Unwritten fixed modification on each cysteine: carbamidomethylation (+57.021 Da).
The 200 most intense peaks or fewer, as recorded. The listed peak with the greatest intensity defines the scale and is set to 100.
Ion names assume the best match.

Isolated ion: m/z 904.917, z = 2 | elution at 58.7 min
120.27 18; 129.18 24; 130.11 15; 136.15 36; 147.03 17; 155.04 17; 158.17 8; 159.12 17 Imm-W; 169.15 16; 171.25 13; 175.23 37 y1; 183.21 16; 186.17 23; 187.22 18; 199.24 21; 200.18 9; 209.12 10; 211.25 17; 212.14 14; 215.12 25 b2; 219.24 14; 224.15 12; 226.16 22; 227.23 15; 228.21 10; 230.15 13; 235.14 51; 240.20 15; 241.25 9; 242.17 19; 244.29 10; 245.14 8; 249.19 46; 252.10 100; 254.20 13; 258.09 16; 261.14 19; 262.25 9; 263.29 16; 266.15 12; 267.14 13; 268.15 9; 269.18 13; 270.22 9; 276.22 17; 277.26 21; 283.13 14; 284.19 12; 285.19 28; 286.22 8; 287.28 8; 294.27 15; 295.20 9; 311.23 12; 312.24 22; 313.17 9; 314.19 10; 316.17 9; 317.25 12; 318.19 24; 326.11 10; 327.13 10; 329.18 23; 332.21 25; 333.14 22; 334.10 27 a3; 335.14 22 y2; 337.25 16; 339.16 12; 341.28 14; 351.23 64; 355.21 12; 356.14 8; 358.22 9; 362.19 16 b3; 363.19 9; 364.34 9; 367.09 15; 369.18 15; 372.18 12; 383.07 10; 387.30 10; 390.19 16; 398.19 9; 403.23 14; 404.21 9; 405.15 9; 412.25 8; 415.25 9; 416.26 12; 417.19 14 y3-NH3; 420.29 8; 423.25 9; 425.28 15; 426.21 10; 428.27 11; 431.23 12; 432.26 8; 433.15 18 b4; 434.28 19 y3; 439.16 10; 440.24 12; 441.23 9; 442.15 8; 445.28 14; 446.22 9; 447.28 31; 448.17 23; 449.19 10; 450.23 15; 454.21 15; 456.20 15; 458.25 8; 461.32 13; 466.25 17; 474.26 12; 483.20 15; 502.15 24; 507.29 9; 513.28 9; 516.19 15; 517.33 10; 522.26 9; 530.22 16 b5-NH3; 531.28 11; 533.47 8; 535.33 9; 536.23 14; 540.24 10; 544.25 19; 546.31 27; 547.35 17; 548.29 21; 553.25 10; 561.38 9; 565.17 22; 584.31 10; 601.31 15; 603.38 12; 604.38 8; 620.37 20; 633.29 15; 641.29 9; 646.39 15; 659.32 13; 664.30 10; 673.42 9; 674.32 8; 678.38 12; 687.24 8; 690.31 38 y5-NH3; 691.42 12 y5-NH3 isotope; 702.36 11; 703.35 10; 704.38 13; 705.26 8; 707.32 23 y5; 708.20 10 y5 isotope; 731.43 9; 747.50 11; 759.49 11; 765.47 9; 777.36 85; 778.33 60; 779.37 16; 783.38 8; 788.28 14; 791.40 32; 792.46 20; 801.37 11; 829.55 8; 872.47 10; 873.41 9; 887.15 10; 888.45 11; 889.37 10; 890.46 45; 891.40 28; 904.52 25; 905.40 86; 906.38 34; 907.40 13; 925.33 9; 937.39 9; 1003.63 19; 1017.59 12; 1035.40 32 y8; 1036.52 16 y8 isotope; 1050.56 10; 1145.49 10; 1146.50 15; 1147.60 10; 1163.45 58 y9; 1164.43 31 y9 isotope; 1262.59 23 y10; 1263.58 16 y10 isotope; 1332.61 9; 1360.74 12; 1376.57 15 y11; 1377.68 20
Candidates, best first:
1. VDFANVQEQASWVCR, probability 99%
PTMs: only the fixed ones
Elemental formula: C78H117N23O25S
Calculated mass: 1807.8312 Da
Share of listed intensity explained: 14%
Bond coverage: 10 of 14
Species: Homo sapiens
Measured neutral mass: 1807.819 Da
Residues the ladder does not order: V1-D2, E8-A10, S11-W12

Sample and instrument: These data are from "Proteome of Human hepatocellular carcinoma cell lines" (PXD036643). Material from Homo sapiens was analysed. Proteomic profiling of nine commonly used hepatocellular carcinoma cell lines, with each cell line's digest fractionated by high-pH reversed-phase chromatography into six fractions and analysed by data-dependent LC-MS/MS. The aim is a proteome overview of the cell lines and a spectral library for DIA quantification. The runs here are the six fractions of one replicate of the HCCLM3 cell line. The sample: run type: fraction series; strain: HCCLM3; material: cultured cells; health: hepatocellular carcinoma; medium: DMEM with 10% fetal bovine serum; extract: whole-cell lysate tryptic peptides, high-pH reversed-phase fractionated; fraction: 5. Cleaved with trypsin. Measured on Q Exactive HF (HCD). Expect fragment mass errors of up to 0.5 m/z.